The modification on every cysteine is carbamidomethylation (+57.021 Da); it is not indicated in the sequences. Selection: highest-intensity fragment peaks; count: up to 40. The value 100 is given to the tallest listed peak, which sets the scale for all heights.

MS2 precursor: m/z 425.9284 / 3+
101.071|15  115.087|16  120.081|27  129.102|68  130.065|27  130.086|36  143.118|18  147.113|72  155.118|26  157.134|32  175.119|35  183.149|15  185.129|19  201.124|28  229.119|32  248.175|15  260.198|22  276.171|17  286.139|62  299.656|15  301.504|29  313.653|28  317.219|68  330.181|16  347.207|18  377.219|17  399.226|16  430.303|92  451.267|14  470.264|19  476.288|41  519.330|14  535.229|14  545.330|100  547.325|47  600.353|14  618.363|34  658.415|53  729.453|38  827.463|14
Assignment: KFTVAALDLGIK
Confidence in the match: 99%
Lower-ranked matches: none
Formula: C60H102N14O16; Theoretical neutral mass: 1274.7598 Da; Share of listed intensity explained: 75%; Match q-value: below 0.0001; Taxon: Streptomyces peucetius; Measured neutral mass: 1274.763 Da; Order not fixed by the main ion series: K1-F2
Interpreted peaks:
imm(F) 120.081
y(1)-H2O 129.102
y(1)-NH3 130.086
y(1) 147.113
internal AL-CO 157.134
internal AL 185.129
internal TV 201.124
internal LD 229.119
a(2) 248.175
y(2) 260.198
b(2) 276.171
internal DLG 286.139
y(3) 317.219
b(3) 377.219
internal LDLG 399.226
y(4) 430.303
b(4) 476.288
a(5) 519.330
y(5) 545.330
b(5) 547.325
b(6)-H2O 600.353
b(6) 618.363
y(6) 658.415
y(7) 729.453

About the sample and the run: This one is from Streptomyces peucetius subsp. caesius. Biomass lysed in SDS buffer, chloroform-methanol precipitation, RapiGest, DTT/iodoacetamide, trypsin digestion, StageTip C18 desalting; nanoLC (HSS T3 C18) on Q Exactive HF, positive DDA, MaxQuant LFQ. Proteolysis: trypsin. These are HCD spectra acquired on Q Exactive HF.